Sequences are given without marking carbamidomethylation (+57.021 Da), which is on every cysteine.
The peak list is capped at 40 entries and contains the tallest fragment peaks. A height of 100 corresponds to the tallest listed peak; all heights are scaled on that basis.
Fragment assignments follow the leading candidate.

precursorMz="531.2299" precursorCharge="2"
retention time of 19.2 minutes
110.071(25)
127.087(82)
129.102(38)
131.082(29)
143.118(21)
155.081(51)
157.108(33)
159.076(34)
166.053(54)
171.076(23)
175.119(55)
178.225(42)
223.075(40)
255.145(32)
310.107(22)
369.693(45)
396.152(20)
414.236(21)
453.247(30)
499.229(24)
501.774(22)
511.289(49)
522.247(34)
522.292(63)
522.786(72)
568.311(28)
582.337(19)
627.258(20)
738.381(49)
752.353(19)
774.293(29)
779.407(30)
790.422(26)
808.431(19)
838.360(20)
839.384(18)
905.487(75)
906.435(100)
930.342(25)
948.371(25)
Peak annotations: 166.053 [y_1], 223.075 [y_2], 310.107 [y_3], 948.371 [y_9], 752.353 [b_7], 839.384 [b_8], 159.076 [y_2-CH4SO], 143.118 [a_2], 499.229 [parent-CH4SO 2+], 110.071 [imm(H)]
Candidate peptides:
#1 IGQGHCVSGM(ox) 0.65
Neutral mass: 1060.445 Da

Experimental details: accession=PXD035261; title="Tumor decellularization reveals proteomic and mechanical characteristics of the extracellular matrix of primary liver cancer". The biological source of the sample is Homo sapiens. Digestion enzyme: trypsin. Instrument: Orbitrap Fusion Lumos (fragmentation by HCD).